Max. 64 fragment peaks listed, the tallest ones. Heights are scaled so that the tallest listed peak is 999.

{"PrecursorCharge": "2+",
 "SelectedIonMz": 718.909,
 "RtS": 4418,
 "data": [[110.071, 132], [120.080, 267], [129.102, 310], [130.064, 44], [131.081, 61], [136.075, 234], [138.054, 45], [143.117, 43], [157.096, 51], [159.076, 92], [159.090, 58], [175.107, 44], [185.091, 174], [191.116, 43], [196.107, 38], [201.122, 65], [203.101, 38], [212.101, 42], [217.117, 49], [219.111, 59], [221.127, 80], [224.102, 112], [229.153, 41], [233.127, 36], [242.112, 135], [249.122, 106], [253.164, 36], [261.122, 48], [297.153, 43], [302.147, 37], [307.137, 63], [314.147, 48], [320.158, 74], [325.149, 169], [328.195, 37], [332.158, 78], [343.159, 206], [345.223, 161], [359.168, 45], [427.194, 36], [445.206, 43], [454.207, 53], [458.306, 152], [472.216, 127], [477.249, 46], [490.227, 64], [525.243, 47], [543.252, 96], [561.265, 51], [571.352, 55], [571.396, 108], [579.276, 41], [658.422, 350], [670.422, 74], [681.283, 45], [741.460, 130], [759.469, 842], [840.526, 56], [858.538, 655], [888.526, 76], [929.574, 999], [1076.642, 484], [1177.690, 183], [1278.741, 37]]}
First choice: GTTTFAVTSILRVA
Match confidence: very high, 99%
Monoisotopic mass: 1435.8035 Da
Source protein: Immunoglobulin heavy constant alpha 1 (IGHA1, P01876)
Protein positions: 288-301
Taxon: Homo sapiens
Residues whose order the peaks leave open: G1-T2, R12-A14
Assignments: immonium F (120.080); a2 (131.081); b2 (159.076); internal-TT-CO (175.107); internal-TT-H2O (185.091); internal-FA-CO (191.116); internal-VT (201.122); internal-TT (203.101); internal-FA (219.111); internal-TF-CO (221.127); b3-H2O (242.112); internal-TF (249.122); internal-TFA-H2O (302.147); internal-TFA (320.158); y3-NH3 (328.195); b4-H2O (343.159); y3 (345.223); y4 (458.306); b5-H2O (490.227); b6-H2O (561.265); y5 (571.396); b6 (579.276); y6 (658.422); y7-H2O (741.460); y7 (759.469); y8-H2O (840.526); y8 (858.538); y9 (929.574); y10 (1076.642); y11 (1177.690); y12 (1278.741)

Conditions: Sample organism: Homo sapiens. Experimental condition: material: tumor tissue; clinical group: clear cell renal cell carcinoma; extract: HLA class II peptides (Tü39 and L243 immunoprecipitation). These peptides were analyzed without prior protease digestion. Instrument: LTQ Orbitrap (fragmentation by HCD).